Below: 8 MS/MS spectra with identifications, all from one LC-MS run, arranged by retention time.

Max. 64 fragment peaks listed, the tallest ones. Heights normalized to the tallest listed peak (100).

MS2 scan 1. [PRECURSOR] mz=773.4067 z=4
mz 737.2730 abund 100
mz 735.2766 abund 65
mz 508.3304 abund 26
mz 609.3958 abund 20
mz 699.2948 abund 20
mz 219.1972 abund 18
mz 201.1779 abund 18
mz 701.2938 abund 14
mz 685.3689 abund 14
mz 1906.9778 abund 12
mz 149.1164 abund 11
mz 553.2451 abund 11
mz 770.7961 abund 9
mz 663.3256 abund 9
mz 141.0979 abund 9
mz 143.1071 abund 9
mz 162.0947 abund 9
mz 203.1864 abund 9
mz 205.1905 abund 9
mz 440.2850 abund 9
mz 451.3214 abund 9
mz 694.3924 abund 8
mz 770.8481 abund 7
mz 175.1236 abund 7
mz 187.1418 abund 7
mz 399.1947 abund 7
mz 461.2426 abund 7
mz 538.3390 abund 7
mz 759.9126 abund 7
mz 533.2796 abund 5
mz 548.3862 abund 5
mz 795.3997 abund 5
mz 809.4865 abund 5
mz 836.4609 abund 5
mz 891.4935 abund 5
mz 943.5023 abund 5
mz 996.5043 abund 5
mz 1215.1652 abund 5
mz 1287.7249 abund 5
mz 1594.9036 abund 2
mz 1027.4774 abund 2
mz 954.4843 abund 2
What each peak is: [(451.3214, "y1"), (508.3304, "y2"), (609.3958, "y3"), (685.3689, "b7-H2O++"), (694.3924, "b7++"), (759.9126, "b8++"), (1027.4774, "b13++")]
Top hit: (+304.21)-K(+304.21)ADC(+45.99)TITMADSDFLALMTGK(+304.21)
Est. probability: 0.90
Modified residues: an iTRAQ 8-plex tag on the N-terminus, an iTRAQ 8-plex tag on K1, methylthio (MMTS) blocking on C4 and an iTRAQ 8-plex tag on K20
Chemical formula: C112[13C]21H224N31[15N]3O40S4
Monoisotopic mass: 3089.6038 Da
Explained intensity: 17%
From protein: Sterol carrier protein 2 (SCP2, P22307)
Location: 492-511
Measured neutral mass: 3089.598 Da
Residues whose order the peaks leave open: K1-T7, A9-F13, L14-M17

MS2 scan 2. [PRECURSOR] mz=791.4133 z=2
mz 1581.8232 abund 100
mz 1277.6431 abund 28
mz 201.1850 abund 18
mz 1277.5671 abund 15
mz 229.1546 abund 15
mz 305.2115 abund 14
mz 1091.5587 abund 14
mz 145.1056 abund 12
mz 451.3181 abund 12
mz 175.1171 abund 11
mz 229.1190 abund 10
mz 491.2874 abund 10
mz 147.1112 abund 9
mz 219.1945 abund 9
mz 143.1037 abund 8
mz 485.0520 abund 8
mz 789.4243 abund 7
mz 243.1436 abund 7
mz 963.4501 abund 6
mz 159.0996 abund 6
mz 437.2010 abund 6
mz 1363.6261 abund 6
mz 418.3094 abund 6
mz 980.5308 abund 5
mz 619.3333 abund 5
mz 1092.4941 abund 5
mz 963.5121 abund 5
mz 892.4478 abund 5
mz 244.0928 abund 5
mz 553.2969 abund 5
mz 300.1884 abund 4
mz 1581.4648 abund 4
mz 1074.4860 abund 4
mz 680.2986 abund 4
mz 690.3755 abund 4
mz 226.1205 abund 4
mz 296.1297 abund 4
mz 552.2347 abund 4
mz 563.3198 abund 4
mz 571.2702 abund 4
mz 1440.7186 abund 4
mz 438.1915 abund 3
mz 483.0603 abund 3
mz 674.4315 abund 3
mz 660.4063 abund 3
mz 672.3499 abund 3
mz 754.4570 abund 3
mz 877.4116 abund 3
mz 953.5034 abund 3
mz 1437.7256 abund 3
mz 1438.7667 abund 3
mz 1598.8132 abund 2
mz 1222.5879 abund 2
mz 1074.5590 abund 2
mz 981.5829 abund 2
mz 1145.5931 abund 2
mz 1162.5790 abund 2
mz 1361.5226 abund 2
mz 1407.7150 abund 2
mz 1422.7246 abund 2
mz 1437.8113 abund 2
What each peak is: [(175.1171, "y1"), (305.2115, "whole tag"), (437.2010, "y3"), (491.2874, "b1"), (552.2347, "y4"), (680.2986, "y5"), (690.3755, "b3"), (892.4478, "y7"), (1074.4860, "y9-NH3"), (1407.7150, "b9"), (1581.8232, "precursor")]
Top hit: (+304.21)-WQAVLQDC(+45.99)IR
Est. probability: 0.90
Modified residues: an iTRAQ 8-plex tag on the N-terminus and methylthio (MMTS) blocking on C8
Chemical formula: C62[13C]7H112N19[15N]O18S2
Monoisotopic mass: 1580.8110 Da
Explained intensity: 35%
From protein: Protein Niban 2 (NIBAN2, Q96TA1)
Location: 183-192
Measured neutral mass: 1580.812 Da
Residues whose order the peaks leave open: Q2-A3, V4-L5, C8-I9

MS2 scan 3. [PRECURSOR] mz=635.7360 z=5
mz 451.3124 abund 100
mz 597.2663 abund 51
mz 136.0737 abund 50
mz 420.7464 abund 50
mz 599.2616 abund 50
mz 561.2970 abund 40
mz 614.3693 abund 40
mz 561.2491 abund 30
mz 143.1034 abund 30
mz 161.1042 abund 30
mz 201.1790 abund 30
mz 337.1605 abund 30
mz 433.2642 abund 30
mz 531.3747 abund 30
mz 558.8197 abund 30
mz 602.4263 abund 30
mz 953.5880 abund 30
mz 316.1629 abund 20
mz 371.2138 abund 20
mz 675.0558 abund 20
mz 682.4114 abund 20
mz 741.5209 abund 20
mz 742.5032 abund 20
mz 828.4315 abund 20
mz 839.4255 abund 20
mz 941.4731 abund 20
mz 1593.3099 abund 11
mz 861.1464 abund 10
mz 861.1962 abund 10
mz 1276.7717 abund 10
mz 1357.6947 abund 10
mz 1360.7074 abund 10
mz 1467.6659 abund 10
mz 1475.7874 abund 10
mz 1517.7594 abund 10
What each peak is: [(136.0737, "Imm-Y"), (371.2138, "b4++"), (420.7464, "b5++"), (451.3124, "y1"), (558.8197, "b7++"), (953.5880, "b6"), (1360.7074, "y8")]
Top hit: (+304.21)-HGLEVIYMIEPIDEYC(+45.99)VQQLK(+304.21)
Est. probability: 0.90
Modified residues: an iTRAQ 8-plex tag on the N-terminus, methylthio (MMTS) blocking on C16 and an iTRAQ 8-plex tag on K21
Chemical formula: C129[13C]14H228N32[15N]2O40S3
Monoisotopic mass: 3173.6425 Da
Explained intensity: 30%
From protein: Heat shock protein HSP 90-alpha (HSP90AA1, P07900)
Location: 514-534
Measured neutral mass: 3173.644 Da
Residues whose order the peaks leave open: H1-E4, M8-D13, E14-L20

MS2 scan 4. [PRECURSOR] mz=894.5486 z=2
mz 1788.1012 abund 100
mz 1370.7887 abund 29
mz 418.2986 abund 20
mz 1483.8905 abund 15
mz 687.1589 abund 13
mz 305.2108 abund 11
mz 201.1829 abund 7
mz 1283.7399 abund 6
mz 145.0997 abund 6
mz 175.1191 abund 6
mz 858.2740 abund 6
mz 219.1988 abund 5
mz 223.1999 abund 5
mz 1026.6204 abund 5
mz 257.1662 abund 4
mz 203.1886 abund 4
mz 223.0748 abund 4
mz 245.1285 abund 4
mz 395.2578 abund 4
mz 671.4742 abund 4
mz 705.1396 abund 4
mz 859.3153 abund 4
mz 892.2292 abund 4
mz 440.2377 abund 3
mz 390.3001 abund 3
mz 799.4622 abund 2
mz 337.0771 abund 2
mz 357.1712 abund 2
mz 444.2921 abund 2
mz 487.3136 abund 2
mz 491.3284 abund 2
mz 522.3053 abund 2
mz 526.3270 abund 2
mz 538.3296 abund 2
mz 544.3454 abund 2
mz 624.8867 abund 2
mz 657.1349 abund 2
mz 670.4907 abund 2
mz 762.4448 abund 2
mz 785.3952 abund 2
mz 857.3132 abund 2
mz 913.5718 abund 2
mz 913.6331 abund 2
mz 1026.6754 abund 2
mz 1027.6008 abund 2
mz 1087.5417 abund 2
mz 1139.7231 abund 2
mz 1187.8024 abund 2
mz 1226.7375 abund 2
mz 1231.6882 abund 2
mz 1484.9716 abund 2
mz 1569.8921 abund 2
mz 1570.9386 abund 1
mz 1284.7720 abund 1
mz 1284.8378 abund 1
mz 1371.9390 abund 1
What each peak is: [(175.1191, "y1"), (305.2108, "whole tag"), (390.3001, "a1"), (418.2986, "b1"), (444.2921, "y4"), (487.3136, "b2-H2O"), (544.3454, "b3-H2O"), (1026.6204, "y9"), (1139.7231, "y10"), (1226.7375, "y11"), (1370.7887, "y13")]
Top hit: (+304.21)-ISGSILNELIGLVR
Est. probability: 0.90
Modified residues: an iTRAQ 8-plex tag on the N-terminus
Chemical formula: C73[13C]7H142N21[15N]O23
Monoisotopic mass: 1787.0823 Da
Explained intensity: 25%
From protein: Cullin-associated NEDD8-dissociated protein 1 (CAND1, Q86VP6)
Location: 730-743
Measured neutral mass: 1787.083 Da
Residues whose order the peaks leave open: S2-G3, L6-I10, G11-V13

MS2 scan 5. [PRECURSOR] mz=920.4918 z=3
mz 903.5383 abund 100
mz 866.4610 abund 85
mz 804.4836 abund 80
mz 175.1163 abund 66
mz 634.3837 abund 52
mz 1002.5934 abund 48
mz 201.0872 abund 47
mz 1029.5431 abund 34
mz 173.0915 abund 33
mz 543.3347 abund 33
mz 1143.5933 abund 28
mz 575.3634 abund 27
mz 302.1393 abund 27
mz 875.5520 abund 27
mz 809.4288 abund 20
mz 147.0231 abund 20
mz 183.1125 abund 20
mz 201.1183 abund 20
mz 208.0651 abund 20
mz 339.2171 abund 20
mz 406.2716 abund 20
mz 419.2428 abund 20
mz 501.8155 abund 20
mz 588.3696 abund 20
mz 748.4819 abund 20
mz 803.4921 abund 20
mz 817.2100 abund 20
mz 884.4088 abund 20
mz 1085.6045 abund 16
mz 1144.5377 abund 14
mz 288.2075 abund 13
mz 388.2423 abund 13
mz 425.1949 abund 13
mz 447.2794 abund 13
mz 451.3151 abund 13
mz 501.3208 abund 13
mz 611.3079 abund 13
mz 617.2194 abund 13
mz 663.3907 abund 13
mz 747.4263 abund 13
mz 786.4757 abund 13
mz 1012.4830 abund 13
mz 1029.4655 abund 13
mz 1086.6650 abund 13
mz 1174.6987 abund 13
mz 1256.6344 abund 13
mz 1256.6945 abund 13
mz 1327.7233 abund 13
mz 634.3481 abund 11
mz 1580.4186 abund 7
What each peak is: [(175.1163, "y1"), (288.2075, "y2"), (419.2428, "y3"), (634.3837, "b3"), (786.4757, "b5-H2O"), (804.4836, "b5"), (809.4288, "y7"), (866.4610, "y8"), (875.5520, "a6"), (903.5383, "b6"), (1012.4830, "y9-NH3"), (1174.6987, "b9"), (1256.6344, "y11")]
Top hit: (+304.21)-TIDIGVVTAEEALNYGFSGVMLR
Est. probability: 0.90
Modified residues: an iTRAQ 8-plex tag on the N-terminus
Chemical formula: C116[13C]7H199N30[15N]O38S
Monoisotopic mass: 2758.4518 Da
Explained intensity: 41%
From protein: NADH dehydrogenase [ubiquinone] iron-sulfur protein 2, mitochondrial (NDUFS2, O75306)
Location: 272-294
Measured neutral mass: 2758.454 Da
Residues whose order the peaks leave open: T1-D3, I4-G5, V7-A9, E10-A12, L13-Y15, F17-V20

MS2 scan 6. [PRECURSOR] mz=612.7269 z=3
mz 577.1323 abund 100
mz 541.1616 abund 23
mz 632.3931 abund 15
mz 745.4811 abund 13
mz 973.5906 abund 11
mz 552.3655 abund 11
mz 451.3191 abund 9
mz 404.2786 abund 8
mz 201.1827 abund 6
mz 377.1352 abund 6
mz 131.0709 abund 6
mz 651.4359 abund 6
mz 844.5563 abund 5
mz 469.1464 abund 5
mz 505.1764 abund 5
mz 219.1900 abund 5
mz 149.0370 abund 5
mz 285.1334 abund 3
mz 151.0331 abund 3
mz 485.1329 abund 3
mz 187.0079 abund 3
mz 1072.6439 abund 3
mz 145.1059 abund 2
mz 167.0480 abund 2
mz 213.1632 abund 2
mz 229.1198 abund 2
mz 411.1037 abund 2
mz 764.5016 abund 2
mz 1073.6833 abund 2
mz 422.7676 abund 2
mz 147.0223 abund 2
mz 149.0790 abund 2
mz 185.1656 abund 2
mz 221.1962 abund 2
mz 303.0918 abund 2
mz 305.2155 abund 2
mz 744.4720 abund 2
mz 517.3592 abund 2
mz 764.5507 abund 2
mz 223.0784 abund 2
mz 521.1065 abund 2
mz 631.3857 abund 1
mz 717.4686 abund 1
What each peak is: [(305.2155, "whole tag"), (404.2786, "b1"), (451.3191, "y1"), (517.3592, "b2"), (552.3655, "y2"), (632.3931, "b3"), (651.4359, "y3"), (745.4811, "b4"), (844.5563, "b5"), (973.5906, "b6"), (1072.6439, "b7"), (1073.6833, "y7-H2O")]
Top hit: (+304.21)-VLDLVEVLVTK(+304.21)
Est. probability: 0.99
Modified residues: an iTRAQ 8-plex tag on the N-terminus and an iTRAQ 8-plex tag on K11
Chemical formula: C71[13C]14H150N18[15N]2O23
Monoisotopic mass: 1835.1593 Da
Explained intensity: 29%
From protein: Myb-binding protein 1A (MYBBP1A, Q9BQG0)
Location: 828-838
Measured neutral mass: 1835.159 Da
Residues whose order the peaks leave open: none

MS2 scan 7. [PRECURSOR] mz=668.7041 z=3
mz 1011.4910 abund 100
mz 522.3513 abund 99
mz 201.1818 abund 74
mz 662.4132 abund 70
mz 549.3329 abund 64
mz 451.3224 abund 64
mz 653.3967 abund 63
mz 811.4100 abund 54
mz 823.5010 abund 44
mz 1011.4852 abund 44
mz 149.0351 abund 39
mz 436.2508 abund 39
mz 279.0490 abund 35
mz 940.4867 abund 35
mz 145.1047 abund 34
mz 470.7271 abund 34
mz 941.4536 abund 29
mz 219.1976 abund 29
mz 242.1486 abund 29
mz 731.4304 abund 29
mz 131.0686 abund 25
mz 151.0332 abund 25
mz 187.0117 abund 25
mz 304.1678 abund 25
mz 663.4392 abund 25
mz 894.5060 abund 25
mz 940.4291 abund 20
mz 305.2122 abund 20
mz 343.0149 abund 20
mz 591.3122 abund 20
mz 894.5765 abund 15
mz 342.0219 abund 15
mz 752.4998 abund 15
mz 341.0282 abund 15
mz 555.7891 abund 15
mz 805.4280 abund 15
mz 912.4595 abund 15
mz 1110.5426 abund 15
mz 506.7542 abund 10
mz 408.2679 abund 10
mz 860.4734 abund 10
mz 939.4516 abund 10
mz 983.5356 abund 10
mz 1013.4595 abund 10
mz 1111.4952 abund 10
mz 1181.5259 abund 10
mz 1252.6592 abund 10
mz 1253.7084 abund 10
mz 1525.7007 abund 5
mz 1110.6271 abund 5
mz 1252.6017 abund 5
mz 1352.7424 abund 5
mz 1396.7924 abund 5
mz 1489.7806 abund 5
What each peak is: [(242.1486, "internal-AVA"), (305.2122, "whole tag"), (436.2508, "b1"), (451.3224, "y1"), (522.3513, "y2"), (549.3329, "b2"), (653.3967, "y3"), (662.4132, "b3"), (811.4100, "b4"), (823.5010, "y5"), (1011.4910, "b6"), (1110.5426, "b7"), (1252.6592, "b9")]
Top hit: (+304.21)-MLLC(+45.99)EAVAAVMAK(+304.21)
Est. probability: 0.99
Modified residues: an iTRAQ 8-plex tag on the N-terminus, methylthio (MMTS) blocking on C4 and an iTRAQ 8-plex tag on K13
Chemical formula: C73[13C]14H154N20[15N]2O22S4
Monoisotopic mass: 2003.0901 Da
Explained intensity: 45%
From protein: Arginine--tRNA ligase, cytoplasmic (RARS1, P54136)
Location: 635-647
Measured neutral mass: 2003.090 Da
Residues whose order the peaks leave open: E5-A6

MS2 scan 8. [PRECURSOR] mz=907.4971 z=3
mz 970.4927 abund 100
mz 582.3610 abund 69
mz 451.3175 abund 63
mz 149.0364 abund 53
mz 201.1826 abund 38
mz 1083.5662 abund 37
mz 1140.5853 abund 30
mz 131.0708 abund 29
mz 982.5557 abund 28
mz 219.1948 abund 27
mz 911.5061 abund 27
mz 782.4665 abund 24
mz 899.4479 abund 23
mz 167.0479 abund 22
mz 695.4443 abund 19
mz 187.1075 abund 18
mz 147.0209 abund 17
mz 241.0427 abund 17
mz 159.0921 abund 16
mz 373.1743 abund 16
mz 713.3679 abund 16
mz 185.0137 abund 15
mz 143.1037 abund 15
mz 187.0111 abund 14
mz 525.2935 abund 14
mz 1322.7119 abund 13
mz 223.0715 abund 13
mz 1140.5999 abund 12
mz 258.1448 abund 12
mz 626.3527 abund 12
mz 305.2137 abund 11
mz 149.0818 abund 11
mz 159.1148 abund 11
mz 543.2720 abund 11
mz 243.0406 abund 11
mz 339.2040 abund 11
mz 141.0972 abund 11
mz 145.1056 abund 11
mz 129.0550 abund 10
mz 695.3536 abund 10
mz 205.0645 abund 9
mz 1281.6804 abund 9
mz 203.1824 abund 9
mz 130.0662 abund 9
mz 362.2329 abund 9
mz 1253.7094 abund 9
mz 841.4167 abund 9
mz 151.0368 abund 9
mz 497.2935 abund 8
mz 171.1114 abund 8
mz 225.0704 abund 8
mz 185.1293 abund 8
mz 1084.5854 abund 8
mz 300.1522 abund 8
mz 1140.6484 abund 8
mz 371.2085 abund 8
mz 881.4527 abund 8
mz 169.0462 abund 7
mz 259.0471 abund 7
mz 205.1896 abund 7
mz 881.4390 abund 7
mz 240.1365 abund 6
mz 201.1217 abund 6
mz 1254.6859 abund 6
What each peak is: [(159.0921, "Imm-W"), (171.1114, "internal-IG"), (185.1293, "internal-AI"), (187.1075, "internal-SV"), (201.1217, "internal-LS"), (258.1448, "internal-GLS"), (300.1522, "internal-ADL"), (305.2137, "whole tag"), (362.2329, "b1"), (371.2085, "internal-WAI"), (451.3175, "y1"), (497.2935, "a2"), (525.2935, "b2"), (582.3610, "y2"), (626.3527, "b3"), (695.3536, "b4-H2O"), (695.4443, "y3"), (713.3679, "b4"), (782.4665, "y4"), (881.4527, "b5-H2O"), (899.4479, "b5"), (911.5061, "y5"), (970.4927, "b6"), (982.5557, "y6"), (1083.5662, "b7"), (1140.5999, "b8"), (1281.6804, "y9"), (1322.7119, "b10-H2O")]
Top hit: (+304.21)-GYTSWAIGLSVADLAESIMK(+304.21)
Est. probability: 0.99
Modified residues: an iTRAQ 8-plex tag on the N-terminus and an iTRAQ 8-plex tag on K20
Chemical formula: C109[13C]14H198N28[15N]2O36S
Monoisotopic mass: 2719.4716 Da
Explained intensity: 54%
From protein: L-lactate dehydrogenase A chain (LDHA, P00338)
Location: 246-265
Measured neutral mass: 2719.469 Da
Residues whose order the peaks leave open: L9-V11, A12-L14

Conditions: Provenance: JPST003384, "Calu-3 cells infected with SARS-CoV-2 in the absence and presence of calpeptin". Source organism: Homo sapiens. Cell lysate proteins digested and fractionated (apparently cation exchange, CEX fractions); 85 min LC gradient on a TripleTOF 5600. Recorded for this sample: strain: Calu-3; material: cells. The digestion used trypsin. Tandem mass spectra were obtained on TripleTOF 5600.